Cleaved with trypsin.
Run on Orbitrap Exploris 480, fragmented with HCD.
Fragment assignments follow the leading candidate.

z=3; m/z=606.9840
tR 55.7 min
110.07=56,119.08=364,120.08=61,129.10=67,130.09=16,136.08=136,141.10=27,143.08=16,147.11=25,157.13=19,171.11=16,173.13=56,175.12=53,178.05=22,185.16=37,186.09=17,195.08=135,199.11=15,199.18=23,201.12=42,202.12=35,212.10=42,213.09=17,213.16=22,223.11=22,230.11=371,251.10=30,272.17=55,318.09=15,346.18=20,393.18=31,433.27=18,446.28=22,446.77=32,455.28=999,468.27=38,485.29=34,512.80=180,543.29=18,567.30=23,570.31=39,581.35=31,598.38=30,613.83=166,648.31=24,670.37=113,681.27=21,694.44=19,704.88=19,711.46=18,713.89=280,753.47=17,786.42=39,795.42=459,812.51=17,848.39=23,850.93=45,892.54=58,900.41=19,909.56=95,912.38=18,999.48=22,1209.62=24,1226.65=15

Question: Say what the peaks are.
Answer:
ion	m/z
y1	175.12
y2	272.17
y4	485.29
y5	598.38
y6	711.46
y7	812.51
y8	909.56
y8 2+	455.28
y9 2+	512.80
y10 2+	570.31
y11	1226.65
y11 2+	613.83
y12 2+	670.37
y13 2+	713.89
y14 2+	795.42
b2	230.11
b3	393.18
y4-NH3	468.27
y5-NH3	581.35
y6-NH3	694.44
y8-NH3	892.54
y8-H2O 2+	446.28
y8-NH3 2+	446.77
y11-NH3	1209.62
y13-H2O 2+	704.88
y14-H2O 2+	786.42
y15-NH3 2+	850.93
b2-H2O	212.10
b2-NH3	213.09
a2	202.12
internal LG	171.11
internal SL-CO	173.13
internal PT	199.11
internal SL	201.12
internal YS-CO	223.11
internal YS	251.10
internal SDD	318.09
imm(Y)	136.08

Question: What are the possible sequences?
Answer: TQYSLSDDPTLLGRPR
Confidence: very strong

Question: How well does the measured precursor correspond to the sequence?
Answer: Referenced to the computed m/z of 606.9830, the error is +1.6 ppm.